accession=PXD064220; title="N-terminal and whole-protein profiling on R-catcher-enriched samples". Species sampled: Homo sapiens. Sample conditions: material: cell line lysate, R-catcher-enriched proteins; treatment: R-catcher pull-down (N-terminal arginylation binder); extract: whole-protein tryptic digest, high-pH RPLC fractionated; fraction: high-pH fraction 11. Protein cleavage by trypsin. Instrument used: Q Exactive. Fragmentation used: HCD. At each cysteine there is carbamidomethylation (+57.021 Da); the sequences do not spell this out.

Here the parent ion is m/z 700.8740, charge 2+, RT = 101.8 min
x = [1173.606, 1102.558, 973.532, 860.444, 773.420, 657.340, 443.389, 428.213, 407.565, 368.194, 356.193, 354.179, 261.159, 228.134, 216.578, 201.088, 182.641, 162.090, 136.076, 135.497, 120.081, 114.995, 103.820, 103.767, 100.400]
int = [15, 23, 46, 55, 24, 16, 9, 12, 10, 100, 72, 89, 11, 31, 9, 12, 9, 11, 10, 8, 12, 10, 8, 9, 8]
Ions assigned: y8 at 973.53, y10 +AE at 1173.61, b2 +VQ at 228.13, b4 +AE at 428.21
Potential peptides: {"VQAEREAAQSRR": 0.90}
Chemical formula: C55H97N23O20; Precursor error: +3.9 ppm; Explained intensity: 17%; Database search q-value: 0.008; From protein: Plectin (PLEC, Q15149)